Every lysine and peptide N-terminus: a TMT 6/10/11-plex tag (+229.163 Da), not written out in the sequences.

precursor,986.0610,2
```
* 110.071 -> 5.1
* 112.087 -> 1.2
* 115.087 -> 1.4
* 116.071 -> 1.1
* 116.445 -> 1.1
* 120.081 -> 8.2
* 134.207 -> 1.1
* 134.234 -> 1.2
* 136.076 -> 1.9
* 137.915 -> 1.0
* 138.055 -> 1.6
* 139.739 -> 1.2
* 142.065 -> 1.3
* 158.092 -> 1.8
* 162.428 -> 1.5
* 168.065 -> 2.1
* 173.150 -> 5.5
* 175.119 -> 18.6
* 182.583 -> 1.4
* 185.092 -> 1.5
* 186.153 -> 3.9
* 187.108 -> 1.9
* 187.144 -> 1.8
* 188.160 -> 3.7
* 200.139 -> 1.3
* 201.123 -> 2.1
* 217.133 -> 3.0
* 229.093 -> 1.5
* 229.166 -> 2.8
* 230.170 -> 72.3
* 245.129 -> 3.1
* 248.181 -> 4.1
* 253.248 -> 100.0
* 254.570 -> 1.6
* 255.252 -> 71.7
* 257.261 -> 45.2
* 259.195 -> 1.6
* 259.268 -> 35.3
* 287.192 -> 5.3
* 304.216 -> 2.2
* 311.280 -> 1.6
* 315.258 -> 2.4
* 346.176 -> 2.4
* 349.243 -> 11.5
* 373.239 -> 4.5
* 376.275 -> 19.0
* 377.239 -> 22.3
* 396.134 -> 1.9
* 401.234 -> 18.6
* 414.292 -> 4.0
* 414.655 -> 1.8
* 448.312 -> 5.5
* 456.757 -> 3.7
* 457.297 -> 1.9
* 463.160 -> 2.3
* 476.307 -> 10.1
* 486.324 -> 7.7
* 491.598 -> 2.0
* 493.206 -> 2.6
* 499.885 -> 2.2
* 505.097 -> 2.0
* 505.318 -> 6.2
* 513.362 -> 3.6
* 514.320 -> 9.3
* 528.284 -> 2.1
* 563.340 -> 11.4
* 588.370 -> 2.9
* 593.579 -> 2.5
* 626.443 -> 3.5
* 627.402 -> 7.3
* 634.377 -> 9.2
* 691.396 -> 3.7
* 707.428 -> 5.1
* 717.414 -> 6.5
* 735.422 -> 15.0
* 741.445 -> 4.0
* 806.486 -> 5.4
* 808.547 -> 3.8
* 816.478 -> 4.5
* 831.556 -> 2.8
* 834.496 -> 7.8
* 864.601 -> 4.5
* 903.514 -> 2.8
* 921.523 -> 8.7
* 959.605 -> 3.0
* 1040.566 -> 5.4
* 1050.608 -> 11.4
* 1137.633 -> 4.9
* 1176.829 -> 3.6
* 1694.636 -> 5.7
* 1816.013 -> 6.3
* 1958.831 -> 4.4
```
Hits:
* FVSATVSPFTSLEK, 0.99
Mods: only the fixed ones
Precursor mass error: -2.8 ppm
Explained intensity: 34%
Cleavages seen: 10 of 13
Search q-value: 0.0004
Source protein: Aminopeptidase (KIW84_051242, A0A9D4WJM1)
Measured neutral mass: 1970.107 Da
Order not fixed by the main ion series: P8-F9, T10-L12
Marked peaks:
120.081	immonium F
230.170	cleaved tag
346.176	PFT internal
349.243	a1
376.275	y1
377.239	b1
448.312	a2
476.307	b2
505.318	y2
563.340	b3
634.377	b4
707.428	a5
717.414	b5-H2O
735.422	b5
806.486	y5
816.478	b6-H2O
834.496	b6
903.514	b7-H2O
921.523	b7
1050.608	y7
1137.633	y8

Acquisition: The analysed material came from Lathyrus oleraceus subsp. oleraceus. The sample: material: seed protein isolate. Digested with trypsin. Instrument = Q Exactive.